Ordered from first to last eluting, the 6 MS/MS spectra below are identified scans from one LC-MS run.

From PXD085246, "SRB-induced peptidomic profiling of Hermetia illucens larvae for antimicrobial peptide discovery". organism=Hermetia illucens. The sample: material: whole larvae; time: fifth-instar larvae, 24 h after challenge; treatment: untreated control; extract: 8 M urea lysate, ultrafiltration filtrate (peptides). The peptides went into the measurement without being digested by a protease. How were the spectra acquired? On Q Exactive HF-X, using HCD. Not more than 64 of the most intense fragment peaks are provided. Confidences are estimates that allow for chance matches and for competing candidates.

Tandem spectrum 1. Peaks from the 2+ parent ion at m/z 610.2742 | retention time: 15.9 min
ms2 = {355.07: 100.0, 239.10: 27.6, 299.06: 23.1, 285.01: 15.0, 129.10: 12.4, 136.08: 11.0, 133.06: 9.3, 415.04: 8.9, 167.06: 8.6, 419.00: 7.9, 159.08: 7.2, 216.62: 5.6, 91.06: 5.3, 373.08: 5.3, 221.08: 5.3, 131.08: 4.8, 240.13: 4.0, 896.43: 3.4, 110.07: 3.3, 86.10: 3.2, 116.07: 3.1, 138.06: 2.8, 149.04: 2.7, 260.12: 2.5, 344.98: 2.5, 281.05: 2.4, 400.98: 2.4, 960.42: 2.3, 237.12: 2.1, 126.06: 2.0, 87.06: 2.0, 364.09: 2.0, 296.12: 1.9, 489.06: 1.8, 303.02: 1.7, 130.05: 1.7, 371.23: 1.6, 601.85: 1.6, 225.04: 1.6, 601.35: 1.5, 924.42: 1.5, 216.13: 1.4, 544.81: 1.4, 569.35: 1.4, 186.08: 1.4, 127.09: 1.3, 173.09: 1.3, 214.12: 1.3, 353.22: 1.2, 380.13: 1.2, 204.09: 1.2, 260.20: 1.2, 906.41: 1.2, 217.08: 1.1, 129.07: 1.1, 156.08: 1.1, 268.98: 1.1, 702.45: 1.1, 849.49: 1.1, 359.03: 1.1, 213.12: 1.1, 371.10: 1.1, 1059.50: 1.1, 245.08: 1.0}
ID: SATPRYM(ox)TYN (0.90)
Monoisotopic mass: 1218.5339 Da
Species: Hermetia illucens
Measured neutral mass: 1218.534 Da
Order taken from the database: S1-A2, P4-T8
Fragment ions: 87.06 = imm(N); 131.08 = a2; 133.06 = y1; 136.08 = imm(Y); 159.08 = b2; 260.12 = b3; 296.12 = y2; 896.43 = a8; 906.41 = b8-H2O; 924.42 = b8; 960.42 = y7

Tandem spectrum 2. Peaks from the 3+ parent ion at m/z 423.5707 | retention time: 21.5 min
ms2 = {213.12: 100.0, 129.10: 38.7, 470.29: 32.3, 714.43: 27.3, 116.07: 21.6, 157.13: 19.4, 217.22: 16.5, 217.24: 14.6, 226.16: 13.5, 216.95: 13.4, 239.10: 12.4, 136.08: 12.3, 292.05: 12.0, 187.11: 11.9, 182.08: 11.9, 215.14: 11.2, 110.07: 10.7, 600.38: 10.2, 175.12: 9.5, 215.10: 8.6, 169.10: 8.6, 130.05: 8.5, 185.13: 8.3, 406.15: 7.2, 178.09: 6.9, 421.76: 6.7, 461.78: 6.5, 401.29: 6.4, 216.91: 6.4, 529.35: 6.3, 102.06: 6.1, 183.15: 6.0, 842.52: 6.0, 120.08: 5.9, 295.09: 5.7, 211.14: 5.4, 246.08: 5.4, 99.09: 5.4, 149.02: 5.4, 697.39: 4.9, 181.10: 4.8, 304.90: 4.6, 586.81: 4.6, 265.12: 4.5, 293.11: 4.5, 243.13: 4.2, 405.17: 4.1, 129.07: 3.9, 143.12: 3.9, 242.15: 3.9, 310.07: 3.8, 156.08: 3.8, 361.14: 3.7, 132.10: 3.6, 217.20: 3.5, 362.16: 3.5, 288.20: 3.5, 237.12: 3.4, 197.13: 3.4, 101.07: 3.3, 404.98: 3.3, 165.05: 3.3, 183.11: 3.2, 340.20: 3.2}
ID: VDDPKNAQILR (0.99)
Monoisotopic mass: 1267.6884 Da
Species: Hermetia illucens
Measured neutral mass: 1267.690 Da
Order taken from the database: V1-D2
Fragment ions: 101.07 = imm(Q); 175.12 = y1; 187.11 = a2; 215.10 = b2; 288.20 = y2; 340.20 = int(PKN); 401.29 = y3; 421.76 = y7++; 461.78 = y8-NH3++; 470.29 = y8++; 529.35 = y4; 600.38 = y5; 697.39 = y6-NH3; 714.43 = y6; 842.52 = y7

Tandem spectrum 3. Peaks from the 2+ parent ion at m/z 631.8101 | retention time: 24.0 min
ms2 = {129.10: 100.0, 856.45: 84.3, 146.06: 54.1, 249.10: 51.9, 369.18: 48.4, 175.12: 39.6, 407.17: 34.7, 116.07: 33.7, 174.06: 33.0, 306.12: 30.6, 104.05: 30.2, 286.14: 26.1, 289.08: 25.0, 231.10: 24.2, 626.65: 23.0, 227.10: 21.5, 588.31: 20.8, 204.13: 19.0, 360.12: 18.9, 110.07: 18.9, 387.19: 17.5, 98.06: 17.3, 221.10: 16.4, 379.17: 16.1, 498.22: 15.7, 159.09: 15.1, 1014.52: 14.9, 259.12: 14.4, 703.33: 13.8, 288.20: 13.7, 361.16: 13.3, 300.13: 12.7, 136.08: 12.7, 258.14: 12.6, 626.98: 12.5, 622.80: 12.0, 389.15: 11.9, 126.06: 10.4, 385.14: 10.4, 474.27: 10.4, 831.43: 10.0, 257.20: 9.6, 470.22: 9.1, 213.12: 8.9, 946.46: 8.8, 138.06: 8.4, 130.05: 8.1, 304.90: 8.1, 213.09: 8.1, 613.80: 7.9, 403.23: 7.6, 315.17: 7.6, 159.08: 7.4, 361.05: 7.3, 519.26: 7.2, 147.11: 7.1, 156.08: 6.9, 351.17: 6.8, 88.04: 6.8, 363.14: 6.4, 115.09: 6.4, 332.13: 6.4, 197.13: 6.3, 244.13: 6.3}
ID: (pyro)-QHGTPEAAAEIR (0.90)
Monoisotopic mass: 1261.6051 Da
Measured neutral mass: 1261.606 Da
Order taken from the database: Q1-H2, P5-E10
Fragment ions: 110.07 = imm(H); 175.12 = y1; 221.10 = a2; 249.10 = b2; 288.20 = y2; 306.12 = b3; 369.18 = int(PEAA); 379.17 = b8-H2O++; 389.15 = b4-H2O; 407.17 = b4; 622.80 = p-H2O++; 856.45 = y8; 1014.52 = y10

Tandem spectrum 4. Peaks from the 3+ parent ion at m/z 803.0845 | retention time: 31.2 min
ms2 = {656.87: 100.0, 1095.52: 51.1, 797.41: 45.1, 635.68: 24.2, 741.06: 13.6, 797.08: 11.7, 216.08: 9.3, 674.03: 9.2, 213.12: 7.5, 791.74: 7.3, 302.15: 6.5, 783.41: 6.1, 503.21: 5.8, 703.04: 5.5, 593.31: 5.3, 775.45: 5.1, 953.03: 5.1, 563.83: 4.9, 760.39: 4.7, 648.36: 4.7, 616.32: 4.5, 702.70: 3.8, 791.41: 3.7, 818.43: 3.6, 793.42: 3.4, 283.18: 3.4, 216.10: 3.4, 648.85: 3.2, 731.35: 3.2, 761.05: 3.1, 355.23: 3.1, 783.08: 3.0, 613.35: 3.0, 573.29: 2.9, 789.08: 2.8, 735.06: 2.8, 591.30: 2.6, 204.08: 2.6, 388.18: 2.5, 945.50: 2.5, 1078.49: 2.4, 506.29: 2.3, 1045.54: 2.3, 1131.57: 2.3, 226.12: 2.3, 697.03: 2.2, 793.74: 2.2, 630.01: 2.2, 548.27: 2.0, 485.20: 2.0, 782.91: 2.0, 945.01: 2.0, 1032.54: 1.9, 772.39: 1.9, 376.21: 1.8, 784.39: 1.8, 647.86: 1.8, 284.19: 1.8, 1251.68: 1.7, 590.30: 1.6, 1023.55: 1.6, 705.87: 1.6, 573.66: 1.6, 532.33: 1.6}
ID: KGSDDIRAHDSPKIRSWRPW (0.90)
Monoisotopic mass: 2406.2305 Da
Species: Hermetia illucens
Measured neutral mass: 2406.232 Da
Order taken from the database: G2-D4, I6-R7, H9-D10, P12-R18, P19-W20
Fragment ions: 302.15 = y2; 388.18 = b4; 485.20 = b5-H2O; 503.21 = b5; 548.27 = b10++; 613.35 = y9++; 647.86 = y10-H2O++; 648.36 = y10-NH3++; 656.87 = y10++; 705.87 = y11-NH3++; 760.39 = y19+++; 772.39 = b7; 782.91 = y12++; 797.08 = p-H2O+++; 797.41 = p-NH3+++; 818.43 = y13++; 953.03 = y15++; 1078.49 = b10-NH3; 1095.52 = b10; 1131.57 = y19-NH3++

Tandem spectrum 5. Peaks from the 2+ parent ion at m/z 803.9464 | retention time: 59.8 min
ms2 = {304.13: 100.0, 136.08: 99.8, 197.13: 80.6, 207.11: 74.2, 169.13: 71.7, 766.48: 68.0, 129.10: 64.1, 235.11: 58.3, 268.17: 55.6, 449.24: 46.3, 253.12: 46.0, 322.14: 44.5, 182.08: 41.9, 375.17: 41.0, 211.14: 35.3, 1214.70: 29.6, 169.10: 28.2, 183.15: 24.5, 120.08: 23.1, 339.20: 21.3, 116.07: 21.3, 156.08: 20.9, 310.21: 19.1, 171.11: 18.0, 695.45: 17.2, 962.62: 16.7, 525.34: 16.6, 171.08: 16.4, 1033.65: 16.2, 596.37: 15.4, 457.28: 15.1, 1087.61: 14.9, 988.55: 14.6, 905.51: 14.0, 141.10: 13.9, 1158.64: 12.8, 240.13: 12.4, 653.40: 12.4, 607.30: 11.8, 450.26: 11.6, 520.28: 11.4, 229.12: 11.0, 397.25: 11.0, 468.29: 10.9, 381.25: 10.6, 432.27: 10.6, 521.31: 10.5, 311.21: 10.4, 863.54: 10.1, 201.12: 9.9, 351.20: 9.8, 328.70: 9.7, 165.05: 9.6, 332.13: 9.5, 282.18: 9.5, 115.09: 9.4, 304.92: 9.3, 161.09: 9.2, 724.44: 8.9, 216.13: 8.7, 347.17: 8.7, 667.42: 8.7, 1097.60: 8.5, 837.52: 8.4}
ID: AYSAPLVAKAVSPVAY (0.90)
Monoisotopic mass: 1605.8766 Da
Species: Hermetia illucens
Measured neutral mass: 1605.878 Da
Order taken from the database: A1-Y2, P5-V7, A8-S12, P13-V14
Fragment ions: 136.08 = imm(Y); 182.08 = y1; 207.11 = a2; 235.11 = b2; 253.12 = y2; 268.17 = int(PVA); 282.18 = int(APL); 304.13 = b3-H2O; 310.21 = int(PLV); 322.14 = b3; 375.17 = b4-H2O; 381.25 = int(APLV); 449.24 = y4; 905.51 = y9; 1158.64 = b12; 1214.70 = y12

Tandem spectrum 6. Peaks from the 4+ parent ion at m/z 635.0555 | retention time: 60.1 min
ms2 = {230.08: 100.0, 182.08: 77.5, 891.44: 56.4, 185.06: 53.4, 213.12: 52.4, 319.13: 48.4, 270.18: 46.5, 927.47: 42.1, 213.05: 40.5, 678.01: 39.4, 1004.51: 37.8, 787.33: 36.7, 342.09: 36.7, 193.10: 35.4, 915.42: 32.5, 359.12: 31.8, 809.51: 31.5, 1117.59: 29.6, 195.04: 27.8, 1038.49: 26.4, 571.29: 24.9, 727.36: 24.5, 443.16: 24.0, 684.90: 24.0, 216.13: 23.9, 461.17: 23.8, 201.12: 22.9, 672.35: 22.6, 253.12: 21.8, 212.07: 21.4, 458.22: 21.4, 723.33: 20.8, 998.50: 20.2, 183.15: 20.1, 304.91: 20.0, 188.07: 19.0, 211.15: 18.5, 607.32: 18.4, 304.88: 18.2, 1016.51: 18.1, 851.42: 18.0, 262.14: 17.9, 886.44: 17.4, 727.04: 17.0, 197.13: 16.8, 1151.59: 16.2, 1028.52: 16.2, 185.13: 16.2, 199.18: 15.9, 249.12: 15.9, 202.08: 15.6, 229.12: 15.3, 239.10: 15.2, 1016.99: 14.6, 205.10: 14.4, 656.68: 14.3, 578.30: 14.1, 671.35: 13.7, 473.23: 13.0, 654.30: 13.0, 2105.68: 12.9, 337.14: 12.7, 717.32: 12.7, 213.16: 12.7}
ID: DNEFGYSNRVVDLIKYM(ox)QSKD (0.90)
Monoisotopic mass: 2536.1904 Da
Species: Hermetia illucens
Measured neutral mass: 2536.193 Da
Order taken from the database: D1-N2, G5-D12, Y16-S19, K20-D21
Fragment ions: 202.08 = a2; 212.07 = b2-H2O; 213.05 = b2-NH3; 230.08 = b2; 262.14 = y2; 342.09 = b3-NH3; 359.12 = b3; 458.22 = y7++; 571.29 = y9++; 678.01 = y17+++; 723.33 = y6-CH4SO; 727.04 = y18+++; 787.33 = y6; 915.42 = y7; 1016.51 = y17++; 1028.52 = y8